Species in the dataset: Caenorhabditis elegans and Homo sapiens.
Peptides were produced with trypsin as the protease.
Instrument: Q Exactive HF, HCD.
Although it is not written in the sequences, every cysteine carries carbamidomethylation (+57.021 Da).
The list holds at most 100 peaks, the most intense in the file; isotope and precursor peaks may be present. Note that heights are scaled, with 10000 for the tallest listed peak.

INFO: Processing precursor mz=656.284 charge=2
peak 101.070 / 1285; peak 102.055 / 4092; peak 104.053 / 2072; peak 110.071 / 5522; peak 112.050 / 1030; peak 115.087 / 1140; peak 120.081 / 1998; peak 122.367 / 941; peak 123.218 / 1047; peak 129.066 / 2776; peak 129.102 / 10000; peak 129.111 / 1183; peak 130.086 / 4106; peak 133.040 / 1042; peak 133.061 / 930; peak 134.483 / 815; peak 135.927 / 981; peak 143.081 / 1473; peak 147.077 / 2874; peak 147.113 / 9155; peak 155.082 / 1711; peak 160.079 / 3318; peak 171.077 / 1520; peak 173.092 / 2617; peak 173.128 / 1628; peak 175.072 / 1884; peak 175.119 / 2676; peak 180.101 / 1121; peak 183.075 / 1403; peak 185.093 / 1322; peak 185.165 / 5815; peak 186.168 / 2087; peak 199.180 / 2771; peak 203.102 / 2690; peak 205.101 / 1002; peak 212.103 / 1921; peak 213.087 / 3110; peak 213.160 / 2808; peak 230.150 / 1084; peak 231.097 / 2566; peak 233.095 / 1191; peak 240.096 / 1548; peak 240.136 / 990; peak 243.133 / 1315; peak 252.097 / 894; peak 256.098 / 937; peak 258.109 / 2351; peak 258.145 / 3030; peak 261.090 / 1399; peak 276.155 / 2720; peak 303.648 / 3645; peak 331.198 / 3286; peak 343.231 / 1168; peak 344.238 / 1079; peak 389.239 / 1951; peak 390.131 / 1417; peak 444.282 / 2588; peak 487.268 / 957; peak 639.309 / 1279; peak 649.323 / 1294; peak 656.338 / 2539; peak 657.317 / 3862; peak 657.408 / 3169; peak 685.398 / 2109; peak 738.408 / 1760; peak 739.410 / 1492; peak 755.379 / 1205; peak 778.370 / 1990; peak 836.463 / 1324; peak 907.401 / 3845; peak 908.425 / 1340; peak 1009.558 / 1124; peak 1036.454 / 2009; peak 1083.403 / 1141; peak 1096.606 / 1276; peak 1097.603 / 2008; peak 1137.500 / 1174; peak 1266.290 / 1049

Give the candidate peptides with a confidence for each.
SSTEEEMEIEK
Match probability: 99%

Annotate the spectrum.
  102.055 imm(E)
  104.053 imm(M)
  129.102 y1-H2O
  130.086 y1-NH3
  147.077 a2
  147.113 y1
  175.072 b2
  258.109 b3-H2O
  258.145 y2-H2O
  276.155 y2
  389.239 y3
  390.131 int. EEM
  649.323 y5
  778.370 y6
  907.401 y7
  1036.454 y8
  1137.500 y9